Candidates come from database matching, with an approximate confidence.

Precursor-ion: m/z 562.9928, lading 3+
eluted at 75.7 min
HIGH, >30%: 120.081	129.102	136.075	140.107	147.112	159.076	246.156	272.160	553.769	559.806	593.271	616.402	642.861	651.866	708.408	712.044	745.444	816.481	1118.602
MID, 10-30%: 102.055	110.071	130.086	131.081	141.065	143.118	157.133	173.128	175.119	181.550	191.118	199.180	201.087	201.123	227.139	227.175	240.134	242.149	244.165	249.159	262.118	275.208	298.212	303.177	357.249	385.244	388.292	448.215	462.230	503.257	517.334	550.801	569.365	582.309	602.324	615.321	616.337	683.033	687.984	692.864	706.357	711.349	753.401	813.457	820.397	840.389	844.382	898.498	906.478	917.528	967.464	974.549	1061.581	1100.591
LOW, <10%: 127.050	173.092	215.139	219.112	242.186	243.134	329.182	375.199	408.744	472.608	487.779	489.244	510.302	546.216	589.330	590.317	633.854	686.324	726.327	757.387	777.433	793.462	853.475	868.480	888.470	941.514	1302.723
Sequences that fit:
- TGLIK(+56.03)GSGTAEVELKK, 0.90
Modified residues: propionylation on K5 | Molecular formula: C74H131N19O25 | Calculated monoisotopic mass: 1685.9564 Da | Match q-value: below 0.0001 | Taxon: Homo sapiens | Measured neutral mass: 1685.957 Da | Residues whose order the peaks leave open: none
Annotated peaks: 102.055: immonium E, 129.102: y1-H2O, 130.086: y1-NH3, 131.081: a2, 141.065: b2-H2O, 147.112: y1, 159.076: b2, 173.092: TA internal, 199.180: LI-CO internal, 201.087: AE internal, 215.139: EL-CO internal, 227.175: LI internal, 242.149: K(+56.03)G internal, 242.186: LK internal, 243.134: EL internal, 244.165: a3, 272.160: b3, 275.208: y2, 298.212: IK(+56.03) internal, 329.182: K(+56.03)GS internal, 357.249: a4, 385.244: b4, 388.292: y3, 408.744: y7++, 472.608: y13+++, 487.779: y9++, 510.302: y14+++, 517.334: y4, 550.801: y11-H2O++, 559.806: y11++, 569.365: b5, 616.402: y5, 642.861: y12-H2O++, 651.866: y12++, 708.408: y13++, 745.444: y6, 793.462: y15++, 816.481: y7, 853.475: b9-H2O, 917.528: y8, 974.549: y9, 1061.581: y10, 1100.591: y11-H2O, 1118.602: y11, 1302.723: y12

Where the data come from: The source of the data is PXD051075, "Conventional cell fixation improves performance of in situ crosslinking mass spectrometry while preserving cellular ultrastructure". Species in the dataset: Escherichia coli and Homo sapiens. Sample details: strain: A549; material: cells; treatment: no fixation; dose: 1 mM labeling reagent; time: 30 min labeling; medium: Ham's F-12K with 10% FBS. Proteins were proteolysed with trypsin. Peptides were fragmented with HCD and the spectra were recorded on Orbitrap Eclipse.